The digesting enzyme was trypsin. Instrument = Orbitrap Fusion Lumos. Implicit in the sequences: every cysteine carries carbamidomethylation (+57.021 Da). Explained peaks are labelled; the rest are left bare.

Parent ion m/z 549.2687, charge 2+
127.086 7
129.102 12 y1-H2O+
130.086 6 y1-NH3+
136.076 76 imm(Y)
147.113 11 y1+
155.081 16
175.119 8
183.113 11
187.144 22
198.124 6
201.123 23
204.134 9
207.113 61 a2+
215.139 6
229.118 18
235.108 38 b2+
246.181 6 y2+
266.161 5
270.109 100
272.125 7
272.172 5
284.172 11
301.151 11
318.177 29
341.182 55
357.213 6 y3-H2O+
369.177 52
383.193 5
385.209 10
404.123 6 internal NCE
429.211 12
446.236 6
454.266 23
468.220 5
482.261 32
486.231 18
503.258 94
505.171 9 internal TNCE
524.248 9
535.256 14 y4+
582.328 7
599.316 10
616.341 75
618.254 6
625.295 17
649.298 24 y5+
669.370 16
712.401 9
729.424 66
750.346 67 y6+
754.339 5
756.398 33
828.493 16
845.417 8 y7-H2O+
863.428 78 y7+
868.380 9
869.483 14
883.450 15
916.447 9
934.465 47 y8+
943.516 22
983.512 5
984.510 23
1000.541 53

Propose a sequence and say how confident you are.
YALTNCEVK (0.99)

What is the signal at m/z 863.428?
Identity of m/z 863.428: y7+ - the last 7 residues (LTNCEVK), charge 1+.

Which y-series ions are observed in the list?
y1, y2, y4, y5, y6, y7 and y8.